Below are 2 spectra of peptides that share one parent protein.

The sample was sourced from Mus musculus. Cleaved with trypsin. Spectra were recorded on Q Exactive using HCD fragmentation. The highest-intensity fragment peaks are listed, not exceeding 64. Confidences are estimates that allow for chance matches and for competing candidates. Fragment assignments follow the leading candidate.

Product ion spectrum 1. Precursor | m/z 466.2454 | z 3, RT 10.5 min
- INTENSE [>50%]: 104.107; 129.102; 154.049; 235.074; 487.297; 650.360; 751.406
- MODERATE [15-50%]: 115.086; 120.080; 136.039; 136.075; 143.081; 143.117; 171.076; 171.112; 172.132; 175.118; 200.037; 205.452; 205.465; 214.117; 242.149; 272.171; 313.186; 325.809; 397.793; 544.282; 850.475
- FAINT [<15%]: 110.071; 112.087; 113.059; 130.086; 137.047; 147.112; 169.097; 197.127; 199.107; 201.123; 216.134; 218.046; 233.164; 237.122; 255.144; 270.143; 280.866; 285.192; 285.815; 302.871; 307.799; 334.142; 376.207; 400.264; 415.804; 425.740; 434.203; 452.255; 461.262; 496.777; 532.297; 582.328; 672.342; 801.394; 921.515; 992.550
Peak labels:
- 175.118: y1+ +R
- 272.171: y2+ +P
- 400.264: y3+ +K
- 487.297: y4+ +S
- 650.360: y5+ +Y
- 751.406: y6+ +T
- 376.207: y6++
- 850.475: y7+ +V
- 425.740: y7++
- 921.515: y8+ +A
- 461.262: y8++
- 992.550: y9+ +A
- 496.777: y9++
- 532.297: y10++ +A
- 235.074: b2+ +SM(ox)
- 334.142: b3+ +V
- 255.144: y2-NH3+
- 452.255: y8-H2O++
- 171.076: b2-CH4SO+
- 270.143: b3-CH4SO+
- 214.117: AAA internal
- 242.149: VAA internal
- 313.186: SKP internal
- 112.087: immonium R-NH3
- 136.075: immonium Y
Top hit: SM(ox)VAAAVTYSKPR (confidence 0.99)

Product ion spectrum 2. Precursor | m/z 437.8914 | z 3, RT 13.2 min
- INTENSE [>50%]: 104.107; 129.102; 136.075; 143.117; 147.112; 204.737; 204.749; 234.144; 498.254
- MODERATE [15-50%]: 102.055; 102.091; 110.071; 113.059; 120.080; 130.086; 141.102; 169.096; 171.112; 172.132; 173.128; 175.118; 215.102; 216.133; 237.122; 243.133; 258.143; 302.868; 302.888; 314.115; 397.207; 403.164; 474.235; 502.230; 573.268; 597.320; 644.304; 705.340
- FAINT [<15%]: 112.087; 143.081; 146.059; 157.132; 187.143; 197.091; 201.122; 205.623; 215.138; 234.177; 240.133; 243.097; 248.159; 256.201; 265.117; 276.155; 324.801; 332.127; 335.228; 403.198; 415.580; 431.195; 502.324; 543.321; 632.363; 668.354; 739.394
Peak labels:
- 147.112: y1+ +K
- 234.144: y2+ +S
- 397.207: y3+ +Y
- 498.254: y4+ +T
- 597.320: y5+ +V
- 668.354: y6+ +A
- 739.394: y7+ +A
- 169.096: b2+ +AP
- 403.164: b4+ +SM(ox)
- 502.230: b5+ +V
- 573.268: b6+ +A
- 644.304: b7+ +A
- 129.102: y1-H2O+
- 130.086: y1-NH3+
- 216.133: y2-H2O+
- 141.102: a2+
- 474.235: a5+
- 314.115: PSM(ox)-H2O internal
- 332.127: PSM(ox) internal
- 431.195: PSM(ox)V internal
- 136.075: immonium Y
Top hit: APSM(ox)VAAAVTYSK (confidence 0.98)

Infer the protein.
ATP synthase F(0) complex subunit g, mitochondrial (Atp5mg, Q9CPQ8).

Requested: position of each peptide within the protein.
APSMVAAAVTYSK (12-24), SMVAAAVTYSKPR (14-26).

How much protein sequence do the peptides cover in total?
The coverage comes to 15 of 103 residues, or 15%.